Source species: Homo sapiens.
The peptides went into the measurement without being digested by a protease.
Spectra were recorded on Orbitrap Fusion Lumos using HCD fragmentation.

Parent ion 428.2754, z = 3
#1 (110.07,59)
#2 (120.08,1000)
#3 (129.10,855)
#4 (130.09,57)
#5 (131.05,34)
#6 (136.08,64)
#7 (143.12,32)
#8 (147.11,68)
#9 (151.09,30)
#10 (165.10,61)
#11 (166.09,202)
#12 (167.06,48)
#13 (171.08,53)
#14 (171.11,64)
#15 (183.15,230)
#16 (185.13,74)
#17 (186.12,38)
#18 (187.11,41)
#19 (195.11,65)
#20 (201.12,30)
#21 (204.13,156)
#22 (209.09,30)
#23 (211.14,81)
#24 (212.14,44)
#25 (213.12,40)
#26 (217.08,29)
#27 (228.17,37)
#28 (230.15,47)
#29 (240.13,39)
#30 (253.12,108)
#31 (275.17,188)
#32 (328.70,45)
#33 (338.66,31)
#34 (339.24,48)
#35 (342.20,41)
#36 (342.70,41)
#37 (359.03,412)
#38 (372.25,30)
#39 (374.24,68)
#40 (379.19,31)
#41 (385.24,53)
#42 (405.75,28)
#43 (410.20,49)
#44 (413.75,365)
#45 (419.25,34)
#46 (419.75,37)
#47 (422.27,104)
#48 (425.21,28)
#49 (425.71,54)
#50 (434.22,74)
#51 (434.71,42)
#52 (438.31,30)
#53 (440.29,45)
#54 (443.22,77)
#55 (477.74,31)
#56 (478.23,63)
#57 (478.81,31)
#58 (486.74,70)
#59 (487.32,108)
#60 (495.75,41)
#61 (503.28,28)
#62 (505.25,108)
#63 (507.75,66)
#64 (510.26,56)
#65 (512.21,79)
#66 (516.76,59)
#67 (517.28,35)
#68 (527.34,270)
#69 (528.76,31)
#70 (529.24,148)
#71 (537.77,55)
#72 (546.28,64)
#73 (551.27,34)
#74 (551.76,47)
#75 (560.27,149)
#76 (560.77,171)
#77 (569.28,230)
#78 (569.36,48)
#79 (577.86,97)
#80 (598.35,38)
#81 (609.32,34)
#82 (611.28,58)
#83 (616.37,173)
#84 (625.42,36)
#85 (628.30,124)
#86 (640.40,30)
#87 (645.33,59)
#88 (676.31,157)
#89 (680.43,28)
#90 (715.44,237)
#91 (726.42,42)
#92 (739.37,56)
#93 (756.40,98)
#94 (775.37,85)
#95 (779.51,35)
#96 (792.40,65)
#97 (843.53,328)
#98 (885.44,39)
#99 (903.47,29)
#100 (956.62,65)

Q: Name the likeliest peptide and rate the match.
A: KTPIKVELVAGK
Reliability: confident

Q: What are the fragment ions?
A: [(129.10, "y1-H2O"), (130.09, "y1-NH3"), (147.11, "y1"), (186.12, "y2-H2O"), (187.11, "y2-NH3"), (204.13, "y2"), (212.14, "b2-H2O"), (213.12, "b2-NH3"), (230.15, "b2"), (275.17, "y3"), (339.24, "int. PIK"), (342.20, "int. VEL"), (374.24, "y4"), (413.75, "y8-NH3 2+"), (422.27, "y8 2+"), (438.31, "int. PIKV"), (440.29, "b4"), (478.81, "y9 2+"), (487.32, "y5"), (527.34, "y10 2+"), (577.86, "y11 2+"), (598.35, "y6-H2O"), (616.37, "y6"), (680.43, "int. PIKVEL"), (715.44, "y7"), (843.53, "y8"), (956.62, "y9")]
Further peaks fit a co-eluting peptide: FQREDVKESF, 3+, precursor 428.88. Ions: y1 166.09, y2 253.12, y4 510.26, y5 609.32, b5 676.31, b6 775.37, b7 903.47